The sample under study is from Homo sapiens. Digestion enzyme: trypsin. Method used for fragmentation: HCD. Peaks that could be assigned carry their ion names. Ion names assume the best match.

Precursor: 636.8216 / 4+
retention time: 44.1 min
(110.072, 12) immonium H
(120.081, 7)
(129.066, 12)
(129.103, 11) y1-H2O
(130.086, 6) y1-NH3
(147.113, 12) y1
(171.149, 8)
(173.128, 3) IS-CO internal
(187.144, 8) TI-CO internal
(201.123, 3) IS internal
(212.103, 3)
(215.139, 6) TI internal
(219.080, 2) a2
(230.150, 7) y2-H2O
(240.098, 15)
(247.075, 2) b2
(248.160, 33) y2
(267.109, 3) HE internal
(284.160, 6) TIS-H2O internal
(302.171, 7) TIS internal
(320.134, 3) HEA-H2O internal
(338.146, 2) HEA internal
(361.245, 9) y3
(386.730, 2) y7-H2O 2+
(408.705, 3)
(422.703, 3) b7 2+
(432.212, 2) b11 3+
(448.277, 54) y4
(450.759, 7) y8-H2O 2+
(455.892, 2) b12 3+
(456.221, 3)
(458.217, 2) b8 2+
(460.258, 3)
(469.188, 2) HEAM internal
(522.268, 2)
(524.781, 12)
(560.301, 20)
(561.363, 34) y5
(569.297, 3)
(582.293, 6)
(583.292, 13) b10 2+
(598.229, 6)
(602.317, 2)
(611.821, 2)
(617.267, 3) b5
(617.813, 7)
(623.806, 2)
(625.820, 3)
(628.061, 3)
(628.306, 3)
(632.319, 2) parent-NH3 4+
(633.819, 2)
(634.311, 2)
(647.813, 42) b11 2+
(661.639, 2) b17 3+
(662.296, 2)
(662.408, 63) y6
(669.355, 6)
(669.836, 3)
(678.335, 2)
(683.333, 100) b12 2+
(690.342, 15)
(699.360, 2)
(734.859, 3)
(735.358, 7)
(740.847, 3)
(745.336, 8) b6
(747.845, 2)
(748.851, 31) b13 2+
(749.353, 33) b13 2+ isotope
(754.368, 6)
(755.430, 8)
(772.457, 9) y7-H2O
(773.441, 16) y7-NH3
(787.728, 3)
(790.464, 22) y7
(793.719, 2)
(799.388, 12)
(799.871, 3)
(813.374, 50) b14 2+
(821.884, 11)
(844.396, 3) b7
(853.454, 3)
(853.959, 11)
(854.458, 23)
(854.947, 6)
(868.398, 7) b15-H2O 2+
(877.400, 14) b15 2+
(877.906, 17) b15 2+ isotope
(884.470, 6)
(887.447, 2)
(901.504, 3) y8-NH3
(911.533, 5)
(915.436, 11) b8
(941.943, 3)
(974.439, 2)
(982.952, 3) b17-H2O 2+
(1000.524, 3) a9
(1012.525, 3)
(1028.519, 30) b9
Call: MDVRDQVAIHEAMEQQTISITK picked at isotope +1 (90%)
Molecular formula: C106H179N31O37S2
Theoretical neutral mass: 2542.2520 Da
Explained intensity: 72%
Protein: DNA replication licensing factor MCM6 (MCM6, Q14566)
Residues: 465-486
Protein's organism: Homo sapiens
Order not fixed by the main ion series: M1-D2, V3-D5